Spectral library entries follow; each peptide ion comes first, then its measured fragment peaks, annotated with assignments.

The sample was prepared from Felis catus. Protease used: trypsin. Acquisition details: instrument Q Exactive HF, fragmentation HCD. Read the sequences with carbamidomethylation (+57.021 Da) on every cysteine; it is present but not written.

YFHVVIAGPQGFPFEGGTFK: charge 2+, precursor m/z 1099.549
164.118	3	?
175.119	4	?
183.113	3	?
185.165	6	internal-VI-CO
201.123	4	?
209.140	17	internal-HV-CO
213.160	8	internal-VI
217.134	5	internal-FP-CO
226.120	7	internal-PQ
237.135	22	internal-HV
240.134	3	?
245.129	3	internal-FP
254.149	4	?
283.142	4	a2+
285.134	8	internal-FH
294.181	6	y2+
313.128	3	?
318.193	12	?
336.204	10	internal-HVV
341.146	4	?
374.170	4	internal-PFE
384.203	7	internal-FHV
398.168	3	?
404.210	4	?
412.199	8	?
430.187	15	b3-H2O+
448.198	100	b3+
449.283	3	?
452.253	4	y4+
483.272	4	internal-FHVV
509.274	15	y5+
511.268	3	?
519.273	13	a4+
547.268	39	b4+
618.342	6	a5+
638.316	7	y6+
646.336	20	b5+
731.407	3	?
759.423	6	b6+
760.427	6	?
830.461	3	b7+
831.458	3	b7+ iso1
864.430	4	y8-H2O+
882.437	20	y8+
951.457	3	?
969.470	14	?
970.472	16	?
1084.502	3	?
1085.491	4	?
1271.597	3	?
1272.612	4	?
1309.608	7	?
1310.612	9	?
1349.627	4	?
1366.634	10	?
1367.634	20	?
1420.656	3	?
1437.670	9	?
1438.665	17	?
1550.760	4	?
1551.751	12	?
1650.820	10	?
1713.774	4	?
1749.907	4	?
Confidence: very strong

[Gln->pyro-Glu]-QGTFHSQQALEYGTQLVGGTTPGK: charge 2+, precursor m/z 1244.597
173.093	4	?
175.119	5	?
186.123	7	y2-H2O+
204.134	19	y2+
225.098	2	internal-HS
233.128	6	?
240.135	3	?
246.156	5	?
283.176	8	y3-H2O+
299.135	4	?
301.188	100	y3+
327.166	2	?
363.187	5	?
384.224	5	y4-H2O+
402.237	17	y4+
434.225	5	?
456.208	5	?
526.242	24	a5+
554.237	30	b5+
560.299	9	y6+
581.310	3	?
602.316	51	?
605.778	4	?
613.274	5	a6+
617.329	36	y7+
623.257	3	b6-H2O+
629.295	3	?
641.269	20	b6+
658.291	5	?
715.398	5	?
716.398	12	y8+
751.310	8	b7-H2O+
769.331	15	b7+
770.323	3	?
786.356	6	?
829.481	6	y9+
869.400	3	?
886.918	3	b16++
897.384	25	b8+
968.426	28	b9+
1081.508	23	b10+
1115.604	11	y12+
1192.547	3	b11-H2O+
1193.523	2	b11-NH3+
1210.553	27	b11+
1235.595	3	parent-H2O++
1278.664	6	y13+
1350.539	3	?
1373.617	12	b12+
1407.711	5	y14+
1430.636	3	b13+
1520.795	4	y15+
1531.713	7	?
1549.719	3	?
1591.810	5	y16+
1641.773	3	?
1642.732	2	b15-NH3+
1659.736	7	b15+
1717.861	5	?
1755.799	2	b16-NH3+
1772.847	8	b16+
1871.888	5	b17+
1888.936	3	?
1934.979	3	y19+
Confidence: very strong

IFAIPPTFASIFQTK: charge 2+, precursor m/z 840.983
120.081	37	F immonium
126.055	2	?
129.103	13	y1-H2O+
130.087	7	y1-NH3+
136.076	12	?
143.118	7	?
147.113	9	y1+
157.133	10	?
159.092	6	?
169.098	5	?
169.134	6	?
171.113	11	internal-PT-CO
175.119	9	?
181.097	7	internal-PT-H2O
183.150	3	internal-IP-CO
195.113	2	internal-PP
197.129	6	?
199.108	7	internal-PT
201.123	4	internal-SI
208.368	9	?
211.144	3	internal-IP
215.139	2	?
219.113	6	internal-FA
226.119	2	?
228.135	4	?
229.119	2	?
232.141	7	?
233.165	41	a2+
242.150	5	?
248.161	7	y2+
252.135	2	?
261.160	100	b2+
286.140	4	?
296.160	6	internal-PPT
296.195	3	?
332.198	68	b3+
358.209	4	y3-H2O+
359.195	2	y3-NH3+
381.214	2	?
417.286	3	?
443.227	4	internal-PPTF
514.267	7	internal-PPTFA
523.288	7	y4+
570.306	4	y10++
583.288	7	?
601.299	8	internal-PPTFAS
618.836	17	y11++
628.417	3	?
636.373	2	y5+
686.386	7	?
696.371	9	?
714.386	8	?
723.401	7	y6+
794.440	5	y7+
832.506	3	?
861.448	5	?
941.509	8	y8+
958.538	4	b9+
959.539	5	b9+ iso1
989.502	5	?
1042.550	4	y9+
1139.607	8	y10+
1218.653	6	y11-H2O+
1236.665	37	y11+
Confidence: very strong

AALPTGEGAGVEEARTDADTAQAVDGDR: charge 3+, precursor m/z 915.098
129.103	100	?
130.086	20	?
136.076	54	?
143.082	18	b2+
147.113	32	?
155.082	7	?
159.091	8	?
171.113	31	?
175.119	75	y1+
199.108	32	?
211.145	9	?
227.103	9	?
238.118	7	?
240.134	24	?
241.081	8	?
248.160	7	?
249.098	26	?
255.109	17	?
258.145	35	?
259.092	10	?
276.156	17	?
288.134	9	?
303.427	26	?
347.168	99	y3+
385.171	7	internal-PTGE
418.171	8	?
419.234	9	?
435.180	18	?
517.246	7	?
563.235	17	?
663.335	12	?
674.363	9	?
719.926	26	?
762.341	9	?
781.366	21	y15++
845.896	7	y16++
905.443	8	?
932.448	32	y9+
954.478	9	?
988.452	46	y19++
1023.964	8	y20++
1052.477	42	y21++
1052.994	29	?
1067.556	7	?
1116.997	8	y22++
1118.508	19	y11+
1145.519	58	y23++
1172.524	7	?
1195.600	9	?
1196.051	30	y24++
1196.526	33	?
1207.574	9	?
1219.546	20	?
1220.555	25	?
1221.582	8	?
1244.571	32	y25++
1266.658	10	?
1291.587	10	?
1294.599	23	?
1370.599	7	?
1426.680	7	?
1454.673	8	?
1455.647	7	?
1525.731	18	?
Confidence: very strong